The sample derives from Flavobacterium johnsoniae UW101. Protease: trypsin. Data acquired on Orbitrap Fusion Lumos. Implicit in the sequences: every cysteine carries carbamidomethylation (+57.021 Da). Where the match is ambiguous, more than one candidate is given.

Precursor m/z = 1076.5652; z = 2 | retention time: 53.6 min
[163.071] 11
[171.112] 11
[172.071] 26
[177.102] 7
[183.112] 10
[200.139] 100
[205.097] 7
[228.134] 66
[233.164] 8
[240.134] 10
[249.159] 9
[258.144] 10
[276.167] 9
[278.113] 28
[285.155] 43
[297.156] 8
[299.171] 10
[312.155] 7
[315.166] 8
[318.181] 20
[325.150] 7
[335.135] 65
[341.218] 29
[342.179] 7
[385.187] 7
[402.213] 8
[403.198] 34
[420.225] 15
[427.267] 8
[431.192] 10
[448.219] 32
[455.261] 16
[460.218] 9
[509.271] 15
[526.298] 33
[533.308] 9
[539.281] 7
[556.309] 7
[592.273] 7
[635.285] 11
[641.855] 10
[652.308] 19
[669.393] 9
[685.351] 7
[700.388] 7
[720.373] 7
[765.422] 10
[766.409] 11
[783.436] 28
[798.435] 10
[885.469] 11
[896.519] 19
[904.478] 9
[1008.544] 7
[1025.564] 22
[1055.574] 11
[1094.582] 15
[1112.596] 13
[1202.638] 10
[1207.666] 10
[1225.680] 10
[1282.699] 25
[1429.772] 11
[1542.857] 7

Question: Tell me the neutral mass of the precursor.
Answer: From (m/z − 1.00728) × 2 we get 2151.116 Da.

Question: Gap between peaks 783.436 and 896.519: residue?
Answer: A difference of 113.083 is observed; it matches leucine or isoleucine (L/I), residue mass 113.084.

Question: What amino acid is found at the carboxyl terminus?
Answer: Serine, symbol S.

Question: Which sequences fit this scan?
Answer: NILNAKELESIGFIYNGIGS, confident, 99%

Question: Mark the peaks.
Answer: a2 at 200.14, b2 at 228.13, int. YNG at 335.14, int. NGI at 285.16, b5 at 526.30, int. IYNG at 448.22, b3 at 341.22, b7 at 783.44, int. YN at 278.11, int. NG at 172.07, b12 at 1282.70, b9 at 1025.56, int. IGF at 318.18, b8 at 896.52, b4 at 455.26, b10-H2O at 1094.58, b5-NH3 at 509.27, b10 at 1112.60, b13 at 1429.77, y2 at 163.07, b7-NH3 at 766.41, int. IG at 171.11, b11-H2O at 1207.67, int. LNA at 299.17, y3-H2O at 258.14, b12++ at 641.86, b7-H2O at 765.42, b11 at 1225.68, y4-H2O at 315.17, a4 at 427.27, b9-NH3 at 1008.54, int. GF at 205.10, y6-H2O at 592.27, int. GF-CO at 177.10, b14 at 1542.86, int. NGIG at 342.18

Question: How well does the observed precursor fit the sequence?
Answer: The error is -2.5 ppm, given a calculated m/z of 1076.5679.

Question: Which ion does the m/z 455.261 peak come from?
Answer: m/z 455.261: b4, the first 4 residues (NILN), charge 1+.